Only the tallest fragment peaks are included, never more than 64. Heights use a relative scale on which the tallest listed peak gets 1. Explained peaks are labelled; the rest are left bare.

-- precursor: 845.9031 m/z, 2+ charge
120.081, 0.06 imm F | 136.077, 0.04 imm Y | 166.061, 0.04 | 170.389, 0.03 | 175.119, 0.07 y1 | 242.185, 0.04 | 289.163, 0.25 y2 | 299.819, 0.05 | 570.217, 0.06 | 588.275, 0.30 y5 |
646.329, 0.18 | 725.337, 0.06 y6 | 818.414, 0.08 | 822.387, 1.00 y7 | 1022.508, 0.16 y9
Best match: VDFSGYSIPHPSDNR (90%)
PTMs: none | Molecular formula: C74H107N21O25 | Monoisotopic mass: 1689.7747 Da | Explained intensity: 80% | Bond coverage: 6 of 14 | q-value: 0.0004 | Observed mass: 1689.792 Da | Stretches of unproven order: V1-Y6, S7-I8, P11-D13

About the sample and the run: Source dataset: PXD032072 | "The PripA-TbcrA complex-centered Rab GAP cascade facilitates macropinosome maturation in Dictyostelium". The sample was prepared from Dictyostelium discoideum. Proteolysis: trypsin. Fragmentation was carried out by HCD, with Q Exactive as the instrument.